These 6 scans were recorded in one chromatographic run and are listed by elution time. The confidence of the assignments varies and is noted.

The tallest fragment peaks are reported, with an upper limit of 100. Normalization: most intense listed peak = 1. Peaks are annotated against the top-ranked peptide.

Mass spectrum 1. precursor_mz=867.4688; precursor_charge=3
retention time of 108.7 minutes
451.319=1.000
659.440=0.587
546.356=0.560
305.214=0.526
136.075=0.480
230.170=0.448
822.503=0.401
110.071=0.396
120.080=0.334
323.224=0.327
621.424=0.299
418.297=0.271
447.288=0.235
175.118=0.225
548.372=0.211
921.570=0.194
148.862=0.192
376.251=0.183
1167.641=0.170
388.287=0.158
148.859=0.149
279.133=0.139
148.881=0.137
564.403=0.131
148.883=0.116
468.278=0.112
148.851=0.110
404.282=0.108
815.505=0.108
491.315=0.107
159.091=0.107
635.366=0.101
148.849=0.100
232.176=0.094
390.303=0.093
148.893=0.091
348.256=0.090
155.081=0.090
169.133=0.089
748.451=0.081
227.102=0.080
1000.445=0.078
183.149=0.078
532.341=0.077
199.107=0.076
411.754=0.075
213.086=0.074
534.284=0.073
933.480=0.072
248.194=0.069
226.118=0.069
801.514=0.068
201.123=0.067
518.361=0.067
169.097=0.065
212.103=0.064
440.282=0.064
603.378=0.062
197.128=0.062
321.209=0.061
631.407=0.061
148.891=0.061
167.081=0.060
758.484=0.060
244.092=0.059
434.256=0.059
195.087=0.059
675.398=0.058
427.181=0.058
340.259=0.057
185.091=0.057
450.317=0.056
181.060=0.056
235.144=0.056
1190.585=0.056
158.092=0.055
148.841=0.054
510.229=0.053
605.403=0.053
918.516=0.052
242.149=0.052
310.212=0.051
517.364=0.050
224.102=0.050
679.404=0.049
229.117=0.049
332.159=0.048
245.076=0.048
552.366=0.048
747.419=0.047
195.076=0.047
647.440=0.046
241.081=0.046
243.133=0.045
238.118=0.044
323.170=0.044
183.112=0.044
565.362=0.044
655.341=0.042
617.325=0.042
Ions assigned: {"451.319": "y1 +K[TMTpro]", "564.403": "y2 +L", "621.424": "y3 +G", "758.484": "y4 +H", "815.505": "y5 +G", "376.251": "b1 +[TMTpro]-A", "447.288": "b2 +A", "546.356": "b3 +V", "659.440": "b4 +L", "822.503": "b5 +Y", "921.570": "b6 +V", "1167.641": "b8 +MD", "348.256": "a1", "518.361": "a3", "110.071": "imm(H)", "136.075": "imm(Y)", "305.214": "cleaved tag"}
Potential peptides:
1) [TMTpro]-AAVLYVMDLSEQC[Carbamidomethyl]GHGLK[TMTpro] as its M+1 isotope, 99%
Mods: a TMTpro tag on the N-terminus, carbamidomethylation on C13 and a TMTpro tag on K18; Cleavages seen: 12 of 17; Precursor neutral mass: 2599.385 Da (M+1 peak); Order taken from the database: M7-D8, L9-C13

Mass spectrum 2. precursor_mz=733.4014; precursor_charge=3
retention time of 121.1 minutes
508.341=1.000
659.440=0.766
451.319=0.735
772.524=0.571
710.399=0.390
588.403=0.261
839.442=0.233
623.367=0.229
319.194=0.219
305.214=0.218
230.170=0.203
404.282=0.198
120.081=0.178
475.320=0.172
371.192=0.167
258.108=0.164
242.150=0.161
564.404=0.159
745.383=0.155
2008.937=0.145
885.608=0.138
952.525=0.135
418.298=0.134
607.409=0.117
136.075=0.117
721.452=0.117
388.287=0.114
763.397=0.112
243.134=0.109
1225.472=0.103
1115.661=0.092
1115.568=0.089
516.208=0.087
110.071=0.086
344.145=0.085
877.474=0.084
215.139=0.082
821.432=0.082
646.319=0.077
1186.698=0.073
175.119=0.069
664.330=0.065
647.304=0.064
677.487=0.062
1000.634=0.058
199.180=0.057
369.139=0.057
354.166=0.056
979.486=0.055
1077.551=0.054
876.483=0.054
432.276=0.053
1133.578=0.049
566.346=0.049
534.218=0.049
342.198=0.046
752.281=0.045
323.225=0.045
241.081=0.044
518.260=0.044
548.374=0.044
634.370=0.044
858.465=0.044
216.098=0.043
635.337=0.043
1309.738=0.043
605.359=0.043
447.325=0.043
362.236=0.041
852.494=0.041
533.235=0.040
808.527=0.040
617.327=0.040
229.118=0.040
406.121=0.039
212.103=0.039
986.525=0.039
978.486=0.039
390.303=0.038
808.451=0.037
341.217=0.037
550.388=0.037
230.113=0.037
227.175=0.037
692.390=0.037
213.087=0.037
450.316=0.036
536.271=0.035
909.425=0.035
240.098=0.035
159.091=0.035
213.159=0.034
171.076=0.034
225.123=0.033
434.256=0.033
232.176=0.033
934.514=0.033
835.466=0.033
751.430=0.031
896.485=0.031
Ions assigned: {"451.319": "y1 +K[TMTpro]", "508.341": "y2 +G", "623.367": "y3 +D", "710.399": "y4 +S", "839.442": "y5 +E", "952.525": "y6 +L", "216.098": "b2 +QS", "664.330": "b6", "763.397": "b7 +V", "876.483": "b8 +L", "1133.578": "b10 +QE", "605.359": "y3-H2O", "692.390": "y4-H2O", "821.432": "y5-H2O", "934.514": "y6-H2O", "533.235": "b5-H2O", "534.218": "b5-NH3", "646.319": "b6-H2O", "647.304": "b6-NH3", "745.383": "b7-H2O", "858.465": "b8-H2O", "986.525": "b9-H2O", "1115.568": "b10-H2O", "341.217": "VLQ internal", "371.192": "LQE internal", "120.081": "imm(F)", "305.214": "cleaved tag"}
Potential peptides:
1) QSTSFLVLQEILESDGK[TMTpro], 99%
Mods: a TMTpro tag on K17; Error: +1.0 ppm; Cleavages seen: 11 of 16; Precursor neutral mass: 2197.182 Da; Order taken from the database: Q1-S2, T3-L6, Q9-E10

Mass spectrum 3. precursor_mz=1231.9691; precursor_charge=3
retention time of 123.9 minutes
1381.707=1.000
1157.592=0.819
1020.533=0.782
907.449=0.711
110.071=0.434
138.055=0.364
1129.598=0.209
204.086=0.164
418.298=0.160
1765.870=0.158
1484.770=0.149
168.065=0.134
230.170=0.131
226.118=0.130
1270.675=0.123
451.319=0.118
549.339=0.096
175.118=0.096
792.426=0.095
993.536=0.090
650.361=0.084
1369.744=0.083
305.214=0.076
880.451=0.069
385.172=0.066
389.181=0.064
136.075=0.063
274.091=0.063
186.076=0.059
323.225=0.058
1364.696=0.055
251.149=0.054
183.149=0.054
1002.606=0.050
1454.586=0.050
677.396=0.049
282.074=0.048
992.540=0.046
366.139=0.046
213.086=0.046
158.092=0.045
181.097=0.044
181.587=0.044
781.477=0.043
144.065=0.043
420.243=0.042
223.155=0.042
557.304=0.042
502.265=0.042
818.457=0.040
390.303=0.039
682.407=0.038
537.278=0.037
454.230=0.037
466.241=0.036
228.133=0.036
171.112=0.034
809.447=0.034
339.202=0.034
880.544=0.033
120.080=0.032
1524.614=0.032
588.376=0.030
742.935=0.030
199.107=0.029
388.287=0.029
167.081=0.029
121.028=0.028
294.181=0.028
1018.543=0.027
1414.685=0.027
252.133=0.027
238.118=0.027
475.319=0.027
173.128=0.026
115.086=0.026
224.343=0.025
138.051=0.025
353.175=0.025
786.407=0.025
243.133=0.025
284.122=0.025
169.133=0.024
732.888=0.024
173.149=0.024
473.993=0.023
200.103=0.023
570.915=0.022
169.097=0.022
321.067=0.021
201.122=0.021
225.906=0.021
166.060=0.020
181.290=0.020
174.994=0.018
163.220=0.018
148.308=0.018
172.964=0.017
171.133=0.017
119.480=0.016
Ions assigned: {"175.118": "y1 +R", "466.241": "y3 +QY", "537.278": "y4 +A", "650.361": "y5 +L", "880.451": "y7 +TE", "993.536": "y8 +L", "1381.707": "y11 +PQY", "1765.870": "y15", "418.298": "b1 +[TMTpro]-L", "549.339": "b2 +M", "677.396": "b3 +Q", "792.426": "b4 +D", "907.449": "b5 +D", "1020.533": "b6 +L", "1157.592": "b7 +H", "1270.675": "b8 +I", "1369.744": "b9 +V", "1484.770": "b10 +D", "786.407": "b11++ +S", "158.092": "y1-NH3", "390.303": "a1", "992.540": "a6", "1129.598": "a7", "171.112": "PT-CO internal", "173.128": "SL-CO internal", "181.097": "PT-H2O internal", "199.107": "PT internal", "200.103": "AQ internal", "201.122": "SL internal", "213.086": "DP internal", "223.155": "LH-CO internal", "226.118": "PQ internal", "243.133": "LE internal", "251.149": "LH internal", "284.122": "ADP internal", "385.172": "PTAD internal", "389.181": "PQY internal", "502.265": "PQYL internal", "110.071": "imm(H)", "136.075": "imm(Y)", "305.214": "cleaved tag"}
Potential peptides:
1) [TMTpro]-LMQDDLHIVDSLELPTADPQYLTELAQYR as its M+2 isotope, 99%
Mods: a TMTpro tag on the N-terminus; Cleavages seen: 19 of 28; Precursor neutral mass: 3692.885 Da (M+2 peak); Order taken from the database: L12-L14, P15-D18, P19-Y21, T23-E24, Q27-Y28

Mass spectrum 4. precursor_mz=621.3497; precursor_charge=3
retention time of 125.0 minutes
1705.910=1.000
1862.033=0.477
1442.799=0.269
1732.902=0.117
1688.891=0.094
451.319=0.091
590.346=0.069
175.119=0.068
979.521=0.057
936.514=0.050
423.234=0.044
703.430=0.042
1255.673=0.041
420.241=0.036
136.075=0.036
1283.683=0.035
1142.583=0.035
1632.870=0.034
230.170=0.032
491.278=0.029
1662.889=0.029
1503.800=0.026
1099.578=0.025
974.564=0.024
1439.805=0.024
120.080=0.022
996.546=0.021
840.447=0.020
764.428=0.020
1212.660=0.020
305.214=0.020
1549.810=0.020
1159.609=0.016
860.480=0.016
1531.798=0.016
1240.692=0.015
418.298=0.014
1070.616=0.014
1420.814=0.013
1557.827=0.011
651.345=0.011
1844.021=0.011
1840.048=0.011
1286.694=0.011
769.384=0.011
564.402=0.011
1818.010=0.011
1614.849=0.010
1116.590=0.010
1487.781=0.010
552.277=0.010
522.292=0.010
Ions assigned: no assignments
Potential peptides: none found
Precursor neutral mass: 1861.027 Da

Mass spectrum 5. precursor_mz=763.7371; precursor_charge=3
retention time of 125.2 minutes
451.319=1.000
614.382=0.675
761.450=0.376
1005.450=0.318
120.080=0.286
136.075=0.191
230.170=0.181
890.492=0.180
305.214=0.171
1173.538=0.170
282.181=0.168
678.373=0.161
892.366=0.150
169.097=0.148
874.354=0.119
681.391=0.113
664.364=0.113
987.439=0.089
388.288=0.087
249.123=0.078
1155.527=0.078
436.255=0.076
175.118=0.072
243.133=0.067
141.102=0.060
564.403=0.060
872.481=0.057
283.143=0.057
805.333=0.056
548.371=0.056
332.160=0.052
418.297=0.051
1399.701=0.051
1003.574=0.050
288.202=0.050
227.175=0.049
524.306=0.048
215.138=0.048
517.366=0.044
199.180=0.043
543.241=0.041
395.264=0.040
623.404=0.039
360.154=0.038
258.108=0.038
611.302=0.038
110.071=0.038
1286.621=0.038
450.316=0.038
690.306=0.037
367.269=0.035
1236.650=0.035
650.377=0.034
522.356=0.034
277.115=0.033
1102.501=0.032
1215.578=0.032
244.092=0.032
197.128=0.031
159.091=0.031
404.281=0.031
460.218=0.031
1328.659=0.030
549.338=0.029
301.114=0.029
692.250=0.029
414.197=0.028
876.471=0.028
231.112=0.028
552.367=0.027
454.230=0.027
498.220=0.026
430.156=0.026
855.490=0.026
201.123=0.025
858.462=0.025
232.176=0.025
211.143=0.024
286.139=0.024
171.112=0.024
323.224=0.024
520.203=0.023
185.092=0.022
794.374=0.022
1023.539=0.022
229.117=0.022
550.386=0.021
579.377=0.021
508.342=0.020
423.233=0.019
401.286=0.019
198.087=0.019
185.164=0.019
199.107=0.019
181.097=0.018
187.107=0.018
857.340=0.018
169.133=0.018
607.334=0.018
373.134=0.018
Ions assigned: {"451.319": "y1 +K[TMTpro]", "614.382": "y2 +Y", "761.450": "y3 +F", "890.492": "y4 +E", "1003.574": "y5 +L", "171.112": "b2 +IG", "286.139": "b3 +D", "414.197": "b4 +Q", "543.241": "b5 +E", "690.306": "b6 +F", "805.333": "b7 +D", "892.366": "b8 +S", "1005.450": "b9 +L", "1102.501": "b10 +P", "1173.538": "b11 +A", "1286.621": "b12 +L", "1399.701": "b13 +L", "872.481": "y4-H2O", "874.354": "b8-H2O", "987.439": "b9-H2O", "1155.527": "b11-H2O", "141.102": "PA-CO internal", "169.097": "PA internal", "199.180": "LL-CO internal", "201.123": "SL internal", "211.143": "LP internal", "215.138": "LE-CO internal", "227.175": "LL internal", "243.133": "LE internal", "244.092": "DQ internal", "258.108": "QE internal", "282.181": "LPA internal", "301.114": "GDQ internal", "373.134": "DQE internal", "395.264": "LPAL internal", "430.156": "GDQE internal", "520.203": "DQEF internal", "524.306": "PALLE internal", "120.080": "imm(F)", "136.075": "imm(Y)", "305.214": "cleaved tag"}
Potential peptides:
1) IGDQEFDSLPALLEFYK[TMTpro], 99%
Mods: a TMTpro tag on K17; Error: -0.3 ppm; Cleavages seen: 15 of 16; Precursor neutral mass: 2288.189 Da; Order taken from the database: I1-G2

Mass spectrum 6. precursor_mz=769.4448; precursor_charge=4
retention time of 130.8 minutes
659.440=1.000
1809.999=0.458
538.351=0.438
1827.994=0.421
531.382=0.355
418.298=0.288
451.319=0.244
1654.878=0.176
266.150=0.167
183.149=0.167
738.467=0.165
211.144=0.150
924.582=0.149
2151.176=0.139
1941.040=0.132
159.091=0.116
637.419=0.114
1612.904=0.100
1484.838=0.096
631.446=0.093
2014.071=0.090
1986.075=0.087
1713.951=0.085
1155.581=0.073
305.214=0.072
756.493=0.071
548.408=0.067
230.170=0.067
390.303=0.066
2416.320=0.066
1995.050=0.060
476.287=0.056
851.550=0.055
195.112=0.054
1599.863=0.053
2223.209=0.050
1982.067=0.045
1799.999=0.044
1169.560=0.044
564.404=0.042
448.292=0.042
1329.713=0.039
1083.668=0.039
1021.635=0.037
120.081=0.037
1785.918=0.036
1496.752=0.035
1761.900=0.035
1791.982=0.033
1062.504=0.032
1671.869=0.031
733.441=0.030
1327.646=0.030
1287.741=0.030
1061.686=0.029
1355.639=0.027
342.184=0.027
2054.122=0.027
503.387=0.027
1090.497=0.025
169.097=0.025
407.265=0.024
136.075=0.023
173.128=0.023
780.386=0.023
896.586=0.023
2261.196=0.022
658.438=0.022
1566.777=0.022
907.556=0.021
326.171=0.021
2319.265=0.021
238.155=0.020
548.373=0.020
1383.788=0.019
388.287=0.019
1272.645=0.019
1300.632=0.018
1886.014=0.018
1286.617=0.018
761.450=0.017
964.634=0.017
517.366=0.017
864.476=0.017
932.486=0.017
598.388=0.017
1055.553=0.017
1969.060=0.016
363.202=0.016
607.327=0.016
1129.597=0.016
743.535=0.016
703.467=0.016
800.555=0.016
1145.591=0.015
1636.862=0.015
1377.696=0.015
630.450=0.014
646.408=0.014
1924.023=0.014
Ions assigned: {"451.319": "y1 +K[TMTpro]", "538.351": "y2 +S", "637.419": "y3 +V", "738.467": "y4 +T", "851.550": "y5 +L", "964.634": "y6 +L", "1061.686": "y7 +P", "1599.863": "y11", "1809.999": "y13 +PL", "1941.040": "y14 +M", "2054.122": "y15 +I", "2151.176": "y16 +P", "2319.265": "y18 +PA", "2416.320": "y19 +P", "418.298": "b1 +[TMTpro]-L", "531.382": "b2 +L", "659.440": "b3 +Q", "756.493": "b4 +P", "924.582": "b6 +PA", "1021.635": "b7 +P", "1612.904": "b12", "1713.951": "b13 +T", "1827.994": "b14 +N", "2014.071": "b15 +W", "1791.982": "y13-H2O", "1924.023": "y14-NH3", "907.556": "b6-NH3", "390.303": "a1", "503.387": "a2", "631.446": "a3", "896.586": "a6", "1799.999": "a14", "1986.075": "a15", "169.097": "PA internal", "183.149": "PI-CO internal", "195.112": "PP internal", "211.144": "PI internal", "266.150": "PPA internal", "342.184": "PIM internal", "363.202": "PPAP internal", "476.287": "PPAPI internal", "607.327": "PPAPIM internal", "159.091": "imm(W)", "305.214": "cleaved tag"}
Potential peptides:
1) [TMTpro]-LLQPPAPIMPLDTNWPLLTVSK[TMTpro] and a sodium ion in place of a proton (+21.982 Da), position not fixed by the fragments, 90%
Precursor neutral mass: 3073.750 Da

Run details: Species: Mus musculus. Conditions of this sample: material: chondrocytes; extract: total protein (unenriched); fraction: 01. The proteins were cleaved with trypsin. Run on Orbitrap Fusion Lumos.